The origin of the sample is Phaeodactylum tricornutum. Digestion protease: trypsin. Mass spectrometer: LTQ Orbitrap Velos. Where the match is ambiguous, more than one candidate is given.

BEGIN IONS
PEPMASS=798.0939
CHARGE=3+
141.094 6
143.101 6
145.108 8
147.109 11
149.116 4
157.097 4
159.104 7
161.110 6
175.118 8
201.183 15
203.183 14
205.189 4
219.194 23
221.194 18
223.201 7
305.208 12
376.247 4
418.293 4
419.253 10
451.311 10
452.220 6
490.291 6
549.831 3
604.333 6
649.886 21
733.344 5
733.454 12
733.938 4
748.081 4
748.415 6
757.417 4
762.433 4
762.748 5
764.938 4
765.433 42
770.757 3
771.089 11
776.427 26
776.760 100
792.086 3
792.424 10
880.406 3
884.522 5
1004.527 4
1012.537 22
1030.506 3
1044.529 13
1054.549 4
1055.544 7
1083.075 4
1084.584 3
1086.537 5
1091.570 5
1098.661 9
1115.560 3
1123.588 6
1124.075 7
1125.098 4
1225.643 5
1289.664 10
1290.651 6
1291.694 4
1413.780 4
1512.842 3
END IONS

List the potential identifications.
{"(itraq8)-NANEM(ox)VDSLTLK(itraq8)YNR": 0.99}

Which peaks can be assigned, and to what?
175.118 y1 | 419.253 b1 | 452.220 y3 | 490.291 b2 | 549.831 y6++ | 604.333 b3 | 649.886 y8++ | 748.415 y10-NH3++ | 776.760 precursor-CH4SO+++ | 792.086 precursor-H2O+++ | 792.424 precursor-NH3+++ | 880.406 b5 | 884.522 y4 | 1030.506 b7-CH4SO | 1098.661 y6 | 1413.780 y9 | 1512.842 y10

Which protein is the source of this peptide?
ATP synthase subunit gamma, mitochondrial (PHATRDRAFT_18398, B7FTE2), residues 269 to 283.

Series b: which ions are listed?
b1, b2, b3 and b5.